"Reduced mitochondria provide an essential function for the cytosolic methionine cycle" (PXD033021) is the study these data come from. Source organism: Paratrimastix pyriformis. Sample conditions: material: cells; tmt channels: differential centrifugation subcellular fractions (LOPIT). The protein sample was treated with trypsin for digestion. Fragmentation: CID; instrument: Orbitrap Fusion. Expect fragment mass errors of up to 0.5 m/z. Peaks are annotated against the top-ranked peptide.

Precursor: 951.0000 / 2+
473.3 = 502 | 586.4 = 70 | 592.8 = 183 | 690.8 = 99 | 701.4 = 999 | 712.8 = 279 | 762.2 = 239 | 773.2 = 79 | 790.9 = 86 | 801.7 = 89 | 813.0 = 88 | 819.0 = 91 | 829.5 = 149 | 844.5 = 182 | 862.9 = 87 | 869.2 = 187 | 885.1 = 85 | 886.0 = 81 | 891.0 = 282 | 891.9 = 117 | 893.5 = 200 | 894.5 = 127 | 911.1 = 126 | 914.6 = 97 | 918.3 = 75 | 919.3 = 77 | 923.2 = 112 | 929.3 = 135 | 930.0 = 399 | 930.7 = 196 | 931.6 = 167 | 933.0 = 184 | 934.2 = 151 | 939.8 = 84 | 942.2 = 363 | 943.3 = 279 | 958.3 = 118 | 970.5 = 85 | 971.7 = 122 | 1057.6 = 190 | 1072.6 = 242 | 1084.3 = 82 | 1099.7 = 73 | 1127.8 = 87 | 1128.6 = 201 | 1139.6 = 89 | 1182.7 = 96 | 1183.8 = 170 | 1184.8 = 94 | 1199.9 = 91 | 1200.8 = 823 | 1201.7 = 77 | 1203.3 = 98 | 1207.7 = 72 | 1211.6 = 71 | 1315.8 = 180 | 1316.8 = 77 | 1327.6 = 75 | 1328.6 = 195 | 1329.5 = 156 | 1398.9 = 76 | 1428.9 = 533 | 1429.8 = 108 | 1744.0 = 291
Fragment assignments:
m/z 844.5: y8
m/z 1072.6: y10 +EV
m/z 1200.8: y11 +Q
m/z 1315.8: y12 +D
m/z 1428.9: y13 +L
m/z 473.3: b3 +[+229.1629]-GAD
m/z 586.4: b4 +L
m/z 701.4: b5 +D
m/z 829.5: b6 +Q
m/z 958.3: b7 +E
m/z 1057.6: b8 +V
m/z 1128.6: b9 +A
m/z 1199.9: b10 +A
m/z 1327.6: b11 +Q
m/z 1398.9: b12 +A
m/z 930.7: a7
m/z 1182.7: b10-17 or y11-18
m/z 942.2: prec-18(2+)
m/z 1201.7: y11+i
m/z 1316.8: y12+i
m/z 1429.8: y13+i
Putative peptide: [+229.1629]-GADLDQEVAAQAQSLR
Conf.: 99%
Modifications: a TMT 6/10/11-plex tag on the N-terminus
Intensity explained: 47%
Bond coverage: 10 of 15
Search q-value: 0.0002
From protein: Uncharacterized protein (PAPYR_341, A0ABQ8UZ97)
Protein positions: 572-587
Protein's organism: Paratrimastix pyriformis
Measured neutral mass: 1899.985 Da
Residues the ladder does not order: G1-D3, Q13-R16